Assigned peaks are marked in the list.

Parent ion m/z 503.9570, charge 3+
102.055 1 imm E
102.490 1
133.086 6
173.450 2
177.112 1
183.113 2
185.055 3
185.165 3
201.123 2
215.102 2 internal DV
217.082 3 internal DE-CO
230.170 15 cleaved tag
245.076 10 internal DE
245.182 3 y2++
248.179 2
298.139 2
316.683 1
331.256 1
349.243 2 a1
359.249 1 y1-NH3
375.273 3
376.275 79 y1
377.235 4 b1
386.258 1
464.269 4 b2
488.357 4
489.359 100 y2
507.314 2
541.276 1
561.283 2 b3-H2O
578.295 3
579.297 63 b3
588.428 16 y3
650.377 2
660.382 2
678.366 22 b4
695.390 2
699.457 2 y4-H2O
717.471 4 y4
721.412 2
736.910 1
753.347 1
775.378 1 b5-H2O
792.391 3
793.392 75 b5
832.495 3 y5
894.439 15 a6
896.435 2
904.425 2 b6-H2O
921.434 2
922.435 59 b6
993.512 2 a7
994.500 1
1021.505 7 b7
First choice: (tmt)-FSDVDEVIK(tmt) [0.99]
Modified residues: a TMT 6/10/11-plex tag on the N-terminus and a TMT 6/10/11-plex tag on K9; Molecular formula: C63[13C]8H114N12[15N]2O21; Calculated monoisotopic mass: 1508.8492 Da; Mass error: -0.0 ppm; Explained intensity: 89%; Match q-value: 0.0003; Neutral mass: 1508.849 Da

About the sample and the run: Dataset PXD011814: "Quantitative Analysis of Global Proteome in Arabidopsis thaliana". The sample material stems from Arabidopsis thaliana. Sample conditions: material: seedling. The protease here was trypsin. The spectra come from Q Exactive, and fragmentation was by HCD.